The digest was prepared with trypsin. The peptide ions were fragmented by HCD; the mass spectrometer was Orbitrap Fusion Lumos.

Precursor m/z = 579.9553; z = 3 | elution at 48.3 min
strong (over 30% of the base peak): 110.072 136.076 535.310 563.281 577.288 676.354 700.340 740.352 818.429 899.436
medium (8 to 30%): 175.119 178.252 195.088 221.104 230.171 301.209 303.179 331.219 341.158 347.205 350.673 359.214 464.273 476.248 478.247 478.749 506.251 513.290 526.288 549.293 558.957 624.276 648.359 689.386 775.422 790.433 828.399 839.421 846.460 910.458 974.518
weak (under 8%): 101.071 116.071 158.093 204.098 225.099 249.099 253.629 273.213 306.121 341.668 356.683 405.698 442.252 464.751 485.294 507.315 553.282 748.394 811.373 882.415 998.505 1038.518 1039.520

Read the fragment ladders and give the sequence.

The 3+ precursor ion, m/z 579.9553, has neutral mass 1736.844 Da.

y ions, from the C-terminus, starting at water plus a proton (19.018):
y1 175.119: +156.101 = R
y3 347.205: +172.086 = tentatively A + T, order unknown
y4 476.248: +129.043 = E
y5 563.281: +87.033 = S
y6 700.340: +137.059 = H
y7 828.399: +128.059 = Q
y8 899.436: +71.037 = A
y9 998.505: +99.069 = V
From: last y ion; to: whole peptide (MH+); difference: 739.35 = an unread stretch

Starting from a proton (1.007), the b series reads from the N-terminus:
b1 359.214: +358.207 = E with the terminal +229.16
b2 506.251: +147.037 = M(+15.99)
b3 577.288: +71.037 = A
b4 740.352: +163.064 = Y
b5 839.421: +99.069 = V
b6 910.458: +71.037 = A
b7 1038.518: +128.060 = Q

Combined: (tmt)-EM(ox)AYVAQHSE[172.086 Da]R. These steps give only the mass of each gap.

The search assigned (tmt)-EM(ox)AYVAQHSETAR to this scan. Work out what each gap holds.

TA accounts for the 172.086 gap (calc. 172.085).
Total: 1736.835 Da calculated, 1736.844 Da from the precursor.

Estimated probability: 0.99
Matched peaks:
| m/z | ion |
|---|---|
| 101.071 | imm(Q) |
| 110.072 | imm(H) |
| 136.076 | imm(Y) |
| 158.093 | y1-NH3 |
| 175.119 | y1 |
| 225.099 | int HS |
| 230.171 | tag ion |
| 331.219 | a1 |
| 341.668 | y6-H2O++ |
| 347.205 | y3 |
| 350.673 | y6++ |
| 359.214 | b1 |
| 405.698 | y7-H2O++ |
| 442.252 | b2-CH4SO |
| 476.248 | y4 |
| 506.251 | b2 |
| 513.290 | b3-CH4SO |
| 549.293 | a3 |
| 563.281 | y5 |
| 577.288 | b3 |
| 676.354 | b4-CH4SO |
| 700.340 | y6 |
| 740.352 | b4 |
| 775.422 | b5-CH4SO |
| 811.373 | y7-NH3 |
| 828.399 | y7 |
| 839.421 | b5 |
| 846.460 | b6-CH4SO |
| 882.415 | y8-NH3 |
| 899.436 | y8 |
| 910.458 | b6 |
| 974.518 | b7-CH4SO |
| 998.505 | y9 |
| 1038.518 | b7 |
| 1039.520 | b7 iso1 |